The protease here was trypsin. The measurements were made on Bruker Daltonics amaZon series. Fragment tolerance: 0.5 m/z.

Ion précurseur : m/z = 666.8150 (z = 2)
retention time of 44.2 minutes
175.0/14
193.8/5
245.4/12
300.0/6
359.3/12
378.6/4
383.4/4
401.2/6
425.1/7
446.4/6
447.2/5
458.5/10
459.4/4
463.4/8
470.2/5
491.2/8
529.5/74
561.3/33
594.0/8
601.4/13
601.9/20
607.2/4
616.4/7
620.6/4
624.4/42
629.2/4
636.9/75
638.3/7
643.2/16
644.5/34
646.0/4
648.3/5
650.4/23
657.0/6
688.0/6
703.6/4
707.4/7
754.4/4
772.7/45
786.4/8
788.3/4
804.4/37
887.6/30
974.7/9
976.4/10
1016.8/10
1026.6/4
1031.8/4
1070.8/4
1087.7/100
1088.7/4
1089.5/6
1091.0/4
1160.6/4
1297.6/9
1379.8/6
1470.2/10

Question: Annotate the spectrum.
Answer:
y3: 359.3
y4: 458.5
y5: 529.5
y6: 644.5
y7: 772.7
y8: 887.6
y9: 1016.8
y10: 1087.7
y11^2: 601.4
b4: 446.4
b5: 561.3
b7: 804.4
b9: 974.7
b7-H2O: 786.4
y10 isotope: 1088.7

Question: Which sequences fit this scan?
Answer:
- MNAEDKDAVLAR (firm, 99%)

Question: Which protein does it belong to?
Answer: 3-hydroxybutyryl-CoA dehydrogenase (hbd, A0A975GHS0), residues 59 to 70.

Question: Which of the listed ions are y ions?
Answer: y3, y4, y5, y6, y7, y8, y9, y10 and y11.

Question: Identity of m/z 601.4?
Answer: Ion y11^2 is the peak at m/z 601.4: the last 11 residues (NAEDKDAVLAR), charge 2+.